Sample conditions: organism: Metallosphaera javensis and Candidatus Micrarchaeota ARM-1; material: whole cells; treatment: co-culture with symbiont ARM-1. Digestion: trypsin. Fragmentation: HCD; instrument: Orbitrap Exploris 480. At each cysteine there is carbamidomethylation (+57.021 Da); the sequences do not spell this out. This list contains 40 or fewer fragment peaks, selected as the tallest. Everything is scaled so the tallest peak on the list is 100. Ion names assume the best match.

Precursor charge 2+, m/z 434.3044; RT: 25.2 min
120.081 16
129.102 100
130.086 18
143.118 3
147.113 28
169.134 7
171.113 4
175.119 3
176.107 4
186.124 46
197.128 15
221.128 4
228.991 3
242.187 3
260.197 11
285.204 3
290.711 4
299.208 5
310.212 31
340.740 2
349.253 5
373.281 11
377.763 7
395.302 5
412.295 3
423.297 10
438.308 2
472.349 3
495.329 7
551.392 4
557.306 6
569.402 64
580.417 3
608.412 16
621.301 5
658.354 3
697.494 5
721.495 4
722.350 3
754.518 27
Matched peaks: 147.113 [y1], 260.197 [y2], 373.281 [y3], 472.349 [y4], 569.402 [y5], 285.204 [y5^2], 697.494 [y6], 349.253 [y6^2], 754.518 [y7], 377.763 [y7^2], 171.113 [b2], 299.208 [b3], 495.329 [b5], 608.412 [b6], 721.495 [b7], 129.102 [y1-18], 130.086 [y1-17], 242.187 [y2-18], 340.740 [y6-17^2], 143.118 [a2], 580.417 [a6], 169.134 [PV-28 internal], 186.124 [GK internal], 197.128 [PV internal], 310.212 [PVL internal], 423.297 [PVLL internal], 438.308 [KPVL internal]
Best match: LGKPVLLK, 0.99
Mods: none
Formula: C42H78N10O9
Backbone bonds with an ion: 7 of 7
Neutral mass: 866.594 Da
Order taken from the database: none